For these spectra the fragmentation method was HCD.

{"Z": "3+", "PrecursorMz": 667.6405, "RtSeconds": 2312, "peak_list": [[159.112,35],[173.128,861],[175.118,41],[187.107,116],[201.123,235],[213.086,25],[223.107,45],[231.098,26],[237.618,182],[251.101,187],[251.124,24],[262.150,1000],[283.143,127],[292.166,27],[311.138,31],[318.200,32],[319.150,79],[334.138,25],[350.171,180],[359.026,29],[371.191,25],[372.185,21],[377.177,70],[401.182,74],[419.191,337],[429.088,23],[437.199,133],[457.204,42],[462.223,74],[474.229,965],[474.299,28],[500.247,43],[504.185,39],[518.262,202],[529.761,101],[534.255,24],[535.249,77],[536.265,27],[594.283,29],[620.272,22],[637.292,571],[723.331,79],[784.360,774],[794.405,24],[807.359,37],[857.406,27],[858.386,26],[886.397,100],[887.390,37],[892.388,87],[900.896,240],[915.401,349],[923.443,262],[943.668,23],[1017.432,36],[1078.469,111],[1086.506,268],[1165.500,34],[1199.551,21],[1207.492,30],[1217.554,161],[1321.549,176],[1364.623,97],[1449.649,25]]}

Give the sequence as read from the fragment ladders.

Precursor (3+) at m/z 667.6405: neutral mass 1999.900 Da.

y series, C-terminal residue first, counted from water plus a proton (19.018):
y1 175.118: +156.100 = R
y2 262.150: +87.032 = S
y3 377.177: +115.027 = D
y4 474.229: +97.052 = P
y5 637.292: +163.063 = Y
y6 784.360: +147.068 = F
y7 915.401: +131.041 = M
y8 1078.469: +163.068 = Y
y10 1321.549: +243.080 = a gap that fits D + Q, or E + N (order open)
y11 1449.649: +128.100 = K
Going from the last y ion to the whole peptide (MH+): 551.26 = a stretch that the mass alone does not identify

With a proton (1.007) as the starting point, the b ladder from the N-terminus reads:
b2 201.123: +200.116 = a gap that fits L/I + S, or T + V (order open)
b? 794.405: +593.282 = a stretch that the mass alone does not identify
b? 923.443: +129.038 = E
b? 1086.506: +163.063 = Y
b? 1217.554: +131.048 = M
b? 1364.623: +147.069 = F

Given the precursor mass, the b ion at 201.123 and the y ion at 1449.649 break bonds that are 351.14 apart: a stretch that the mass alone does not identify
Given the precursor mass, the b ion at 794.405 and the y ion at 1321.549 break bonds that are 114.04 apart: N

Sequence with mass gaps: [200.116 Da][351.14 Da]KNEYMFYPDSR.

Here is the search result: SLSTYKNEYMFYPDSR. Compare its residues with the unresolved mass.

200.116 = SL (calculated 200.116)
351.14 = STY (calculated 351.143)
Whole peptide: calculated 1999.899 Da, measured 1999.900.

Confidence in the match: 0.99
Assigned peaks: 262.150: y2, 474.229: y4, 173.128: a2, 784.360: y6, 637.292: y5, 915.401: y7, 1086.506: b9, 923.443: b8, 900.896: y14^2, 201.123: b2, 237.618: y4^2, 1321.549: y10, 1217.554: b10, 283.143: internal-FY-CO, 1078.469: y8, 1364.623: b11, 892.388: y14-NH3^2, 319.150: y5^2, 535.249: b9-NH3^2, 462.223: b8^2, 377.177: y3, 457.204: y4-NH3, 175.118: y1, 311.138: internal-FY, 292.166: internal-YK, 371.191: b4-H2O, 1449.649: y11, 213.086: internal-PD, 794.405: b7, 534.255: b5-H2O, 620.272: y5-NH3, 372.185: internal-KNE